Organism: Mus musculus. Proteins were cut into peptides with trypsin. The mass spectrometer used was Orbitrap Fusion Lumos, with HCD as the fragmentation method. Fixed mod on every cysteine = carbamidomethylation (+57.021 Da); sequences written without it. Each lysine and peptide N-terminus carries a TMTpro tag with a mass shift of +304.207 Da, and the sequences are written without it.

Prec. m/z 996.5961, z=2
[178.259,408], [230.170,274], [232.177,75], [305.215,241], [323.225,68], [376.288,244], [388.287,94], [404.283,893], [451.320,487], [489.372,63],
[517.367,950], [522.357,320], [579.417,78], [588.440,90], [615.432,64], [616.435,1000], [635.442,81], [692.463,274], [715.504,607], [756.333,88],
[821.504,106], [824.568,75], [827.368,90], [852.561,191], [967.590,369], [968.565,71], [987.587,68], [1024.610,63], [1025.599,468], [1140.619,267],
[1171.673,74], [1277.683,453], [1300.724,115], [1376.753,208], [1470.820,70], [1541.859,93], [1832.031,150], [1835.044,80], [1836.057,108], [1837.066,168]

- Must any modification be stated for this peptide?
  Modifications to report: none.

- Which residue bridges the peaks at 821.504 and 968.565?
  The two peaks differ by 147.061; this matches phenylalanine (F), residue mass 147.068.

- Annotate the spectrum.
  b3 = 616.435, b2 = 517.367, b1 = 404.283, b4 = 715.504, y1 = 451.320, y7 = 1025.599, y9 = 1277.683, b6 = 967.590, y2 = 522.357, y4 = 692.463, y8 = 1140.619, a1 = 376.288, whole tag = 305.215, y10 = 1376.753, b5 = 852.561, b9 = 1300.724, y5 = 821.504, b12 = 1541.859, a3 = 588.440, y3 = 635.442, a5 = 824.568, b8 = 1171.673, y6 = 968.565, b11 = 1470.820, p-H2O^2 = 987.587, b7 = 1024.610, a2 = 489.372

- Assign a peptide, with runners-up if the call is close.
    VLVVHDGFEGLAK (prob. 0.99)

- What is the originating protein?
  ATP-dependent 6-phosphofructokinase, muscle type (Pfkm, P47857), residues 433 to 445.

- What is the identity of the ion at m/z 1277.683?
  That peak, m/z 1277.683, is y9: the last 9 residues (HDGFEGLAK), charge 1+.

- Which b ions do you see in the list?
  b1, b2, b3, b4, b5, b6, b7, b8, b9, b11 and b12.

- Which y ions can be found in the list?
  y1, y2, y3, y4, y5, y6, y7, y8, y9 and y10.